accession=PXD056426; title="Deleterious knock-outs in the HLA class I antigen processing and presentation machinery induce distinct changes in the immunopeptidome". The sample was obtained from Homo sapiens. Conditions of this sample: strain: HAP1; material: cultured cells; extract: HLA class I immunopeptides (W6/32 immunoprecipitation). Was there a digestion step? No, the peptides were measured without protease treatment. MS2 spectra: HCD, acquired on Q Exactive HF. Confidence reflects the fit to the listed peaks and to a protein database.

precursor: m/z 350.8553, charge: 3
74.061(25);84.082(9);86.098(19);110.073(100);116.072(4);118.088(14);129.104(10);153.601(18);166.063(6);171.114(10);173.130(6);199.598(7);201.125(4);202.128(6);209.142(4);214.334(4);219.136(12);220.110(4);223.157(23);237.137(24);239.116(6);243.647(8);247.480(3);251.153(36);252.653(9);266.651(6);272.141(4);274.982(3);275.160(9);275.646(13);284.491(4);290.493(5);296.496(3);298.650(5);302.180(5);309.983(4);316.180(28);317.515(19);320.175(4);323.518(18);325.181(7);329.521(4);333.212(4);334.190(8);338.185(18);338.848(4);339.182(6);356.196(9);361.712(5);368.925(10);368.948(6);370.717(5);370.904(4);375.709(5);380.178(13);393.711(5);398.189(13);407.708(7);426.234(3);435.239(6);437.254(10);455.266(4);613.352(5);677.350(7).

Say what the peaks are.
  118.088 y1+
  219.136 y2+
  356.196 y3+
  455.266 y4+
  251.153 b2+
  398.189 b3+
  199.598 b3++
  298.650 b5++
  201.125 y2-H2O+
  338.185 y3-H2O+
  437.254 y4-H2O+
  334.190 b3-CH4SO+
  380.178 b3-H2O+
  677.350 b6-H2O+
  339.182 b6-H2O++
  407.708 b7-H2O++
  223.157 a2+
  329.521 precursor-CH4SO+++
  209.142 int. VH-CO
  237.137 int. VH
  239.116 int. HT
  435.239 int. PTVH
  74.061 immonium T
  86.098 immonium L/I
  110.073 immonium H

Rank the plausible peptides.
HIM(+15.99)PTVHTV
How sure: 0.99